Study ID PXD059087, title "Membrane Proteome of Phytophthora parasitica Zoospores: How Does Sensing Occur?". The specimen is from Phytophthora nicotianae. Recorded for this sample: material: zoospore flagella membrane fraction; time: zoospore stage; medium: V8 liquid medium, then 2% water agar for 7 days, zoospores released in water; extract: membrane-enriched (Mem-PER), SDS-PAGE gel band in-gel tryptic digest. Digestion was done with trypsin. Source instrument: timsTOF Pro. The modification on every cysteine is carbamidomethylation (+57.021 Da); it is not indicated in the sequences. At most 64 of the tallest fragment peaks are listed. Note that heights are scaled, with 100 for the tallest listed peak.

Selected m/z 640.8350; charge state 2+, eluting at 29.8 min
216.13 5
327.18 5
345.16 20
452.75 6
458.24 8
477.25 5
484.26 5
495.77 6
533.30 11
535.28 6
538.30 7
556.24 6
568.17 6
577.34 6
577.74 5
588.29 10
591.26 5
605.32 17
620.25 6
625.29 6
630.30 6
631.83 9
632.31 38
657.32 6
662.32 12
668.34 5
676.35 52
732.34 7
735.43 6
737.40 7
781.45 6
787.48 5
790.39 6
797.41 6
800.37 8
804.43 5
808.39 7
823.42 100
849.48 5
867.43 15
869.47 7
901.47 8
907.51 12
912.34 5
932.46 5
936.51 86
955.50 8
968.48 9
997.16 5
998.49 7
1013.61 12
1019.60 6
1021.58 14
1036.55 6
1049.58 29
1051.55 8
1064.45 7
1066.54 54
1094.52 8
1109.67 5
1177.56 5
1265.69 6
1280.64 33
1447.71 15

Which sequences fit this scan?
CALLFAQAMQK
Posterior probability: 0.99

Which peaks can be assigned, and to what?
477.25 y4, 823.42 y7, 936.51 y8, 1049.58 y9, 345.16 b3, 458.24 b4, 605.32 b5, 676.35 b6, 588.29 y5-NH3, 631.83 precursor-H2O++, 632.31 precursor-NH3++

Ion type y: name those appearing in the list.
y4, y7, y8 and y9.

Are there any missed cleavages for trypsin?
None were missed.

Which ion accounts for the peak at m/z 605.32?
The m/z 605.32 peak is b5, meaning the first 5 residues (CALLF), charge 1+.